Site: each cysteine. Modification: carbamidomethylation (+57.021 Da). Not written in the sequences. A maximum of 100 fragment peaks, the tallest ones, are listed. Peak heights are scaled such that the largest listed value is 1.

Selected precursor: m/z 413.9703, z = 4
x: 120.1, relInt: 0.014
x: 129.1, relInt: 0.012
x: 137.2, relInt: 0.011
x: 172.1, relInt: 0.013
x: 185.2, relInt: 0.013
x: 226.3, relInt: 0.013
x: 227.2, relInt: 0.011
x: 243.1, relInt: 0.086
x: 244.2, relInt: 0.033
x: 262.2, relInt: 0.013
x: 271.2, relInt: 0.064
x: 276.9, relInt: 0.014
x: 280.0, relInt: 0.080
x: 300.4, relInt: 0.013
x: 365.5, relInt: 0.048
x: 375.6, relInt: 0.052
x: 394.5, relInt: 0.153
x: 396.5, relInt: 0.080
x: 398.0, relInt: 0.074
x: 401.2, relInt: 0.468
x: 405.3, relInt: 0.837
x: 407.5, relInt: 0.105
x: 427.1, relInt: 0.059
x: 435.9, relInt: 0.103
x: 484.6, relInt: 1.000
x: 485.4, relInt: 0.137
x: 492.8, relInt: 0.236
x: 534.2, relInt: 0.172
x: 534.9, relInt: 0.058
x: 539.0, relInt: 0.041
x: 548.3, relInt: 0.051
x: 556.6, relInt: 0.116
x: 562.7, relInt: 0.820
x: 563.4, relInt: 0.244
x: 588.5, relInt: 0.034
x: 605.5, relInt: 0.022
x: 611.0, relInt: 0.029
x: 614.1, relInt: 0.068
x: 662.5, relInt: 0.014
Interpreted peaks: [(271.2, "b4++"), (280.0, "b2"), (435.9, "y7++"), (492.8, "y8++"), (534.2, "b9-NH3++ or b9-H2O++"), (556.6, "y9++"), (611.0, "b10++"), (614.1, "y10++")]
Ranking:
#1 R[+10.0083]LFNQNDSVK[+8.0142]YDK[+8.0142] (98%)
Formula: C53[13C]18H111N13[15N]8O23 | Matched intensity: 16% | Bond coverage: 6 of 12 | Organism: Staphylococcus aureus | Order not fixed by the main ion series: R1-L2, D7-K10, Y11-K13

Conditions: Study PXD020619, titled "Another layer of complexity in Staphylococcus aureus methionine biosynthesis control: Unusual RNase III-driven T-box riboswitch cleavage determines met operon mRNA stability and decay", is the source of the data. The specimen is from Staphylococcus aureus subsp. aureus str. Newman. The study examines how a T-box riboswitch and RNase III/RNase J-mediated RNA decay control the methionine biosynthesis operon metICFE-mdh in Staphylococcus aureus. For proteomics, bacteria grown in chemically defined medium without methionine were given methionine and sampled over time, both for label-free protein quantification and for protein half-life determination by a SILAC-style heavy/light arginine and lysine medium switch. Sample conditions: strain: Newman; material: cells; medium: chemically defined medium without methionine; treatment: methionine addition after methionine deprivation; dose: 10 mM methionine. enzyme=trypsin. Fragment m/z values are accurate only to about 0.5.